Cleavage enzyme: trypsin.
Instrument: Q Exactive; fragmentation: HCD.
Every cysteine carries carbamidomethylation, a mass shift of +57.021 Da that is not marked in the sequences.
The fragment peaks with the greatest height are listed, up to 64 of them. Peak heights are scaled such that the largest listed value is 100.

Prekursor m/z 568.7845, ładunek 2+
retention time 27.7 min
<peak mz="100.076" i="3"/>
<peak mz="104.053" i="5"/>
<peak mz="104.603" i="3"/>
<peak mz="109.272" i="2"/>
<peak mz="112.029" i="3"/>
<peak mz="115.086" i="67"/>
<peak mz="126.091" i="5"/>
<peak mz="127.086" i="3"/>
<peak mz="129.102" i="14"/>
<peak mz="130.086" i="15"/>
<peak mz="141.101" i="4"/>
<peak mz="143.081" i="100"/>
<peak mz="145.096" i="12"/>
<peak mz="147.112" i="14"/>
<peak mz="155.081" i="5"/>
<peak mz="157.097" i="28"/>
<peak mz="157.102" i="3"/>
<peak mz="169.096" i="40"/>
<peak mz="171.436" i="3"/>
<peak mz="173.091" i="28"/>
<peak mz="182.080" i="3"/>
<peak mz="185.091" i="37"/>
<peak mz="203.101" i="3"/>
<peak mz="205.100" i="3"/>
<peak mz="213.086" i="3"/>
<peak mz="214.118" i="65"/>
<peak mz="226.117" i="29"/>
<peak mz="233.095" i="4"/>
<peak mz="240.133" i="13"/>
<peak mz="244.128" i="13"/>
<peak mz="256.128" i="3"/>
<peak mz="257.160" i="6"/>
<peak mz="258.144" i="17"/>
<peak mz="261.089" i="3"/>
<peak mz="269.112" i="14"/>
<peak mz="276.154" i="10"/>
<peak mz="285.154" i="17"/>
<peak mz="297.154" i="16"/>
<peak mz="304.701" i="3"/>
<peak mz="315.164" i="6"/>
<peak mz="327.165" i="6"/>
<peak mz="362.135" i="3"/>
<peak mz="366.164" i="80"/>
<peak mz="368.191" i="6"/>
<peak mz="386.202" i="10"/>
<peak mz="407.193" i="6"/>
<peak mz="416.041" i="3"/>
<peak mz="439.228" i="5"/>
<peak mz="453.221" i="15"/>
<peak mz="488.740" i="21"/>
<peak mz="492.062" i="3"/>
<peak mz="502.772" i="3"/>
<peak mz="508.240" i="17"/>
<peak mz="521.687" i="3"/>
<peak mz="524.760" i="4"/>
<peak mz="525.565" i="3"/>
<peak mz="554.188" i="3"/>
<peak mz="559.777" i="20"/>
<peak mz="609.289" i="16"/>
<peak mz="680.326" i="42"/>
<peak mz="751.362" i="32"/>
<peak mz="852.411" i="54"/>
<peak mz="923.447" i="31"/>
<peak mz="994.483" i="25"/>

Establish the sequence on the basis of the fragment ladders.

From precursor m/z 568.7845 and charge 2+, the neutral mass comes to 1135.554 Da.

y series, C-terminal end first, starting from the mass of water plus a proton (19.018):
y1 147.112: +128.094 = K
y2 276.154: +129.042 = E
y3 407.193: +131.039 = M
y4 508.240: +101.047 = T
y5 609.289: +101.049 = T
y6 680.326: +71.037 = A
y7 751.362: +71.036 = A
y8 852.411: +101.049 = T
y9 923.447: +71.036 = A
y10 994.483: +71.036 = A
MH+ minus the last y ion: 142.08 = a gap consistent with A + A

b series, read from the N-terminus, starting from a proton (1.007):
b2 143.081: +142.074 = a gap consistent with A + A
b3 214.118: +71.037 = A
b4 285.154: +71.036 = A
b5 386.202: +101.048 = T

Combined: <gap 142.074>AATAATTMEK. These steps give only the mass of each gap.

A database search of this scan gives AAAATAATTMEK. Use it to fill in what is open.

The gap of 142.074 is AA, calculated 142.074.
Peptide mass: 1135.554 Da (calculated).

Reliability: almost certain
Fragment assignments:
104.053,immonium M
115.086,a2
129.102,y1-H2O
130.086,y1-NH3
143.081,b2
145.096,internal-AT-CO
147.112,y1
155.081,internal-AT-H2O
173.091,internal-AT
185.091,internal-TT-H2O
203.101,internal-TT
205.100,internal-TM-CO
214.118,b3
226.117,internal-AAT-H2O
233.095,internal-TM
244.128,internal-AAT
257.160,a4
258.144,y2-H2O
261.089,internal-ME
276.154,y2
285.154,b4
315.164,internal-AAAT
362.135,internal-TME
368.191,b5-H2O
386.202,b5
407.193,y3
439.228,b6-H2O
453.221,y9-H2O²⁺
488.740,y10-H2O²⁺
508.240,y4
559.777,parent-H2O²⁺
609.289,y5
680.326,y6
751.362,y7
852.411,y8
923.447,y9
994.483,y10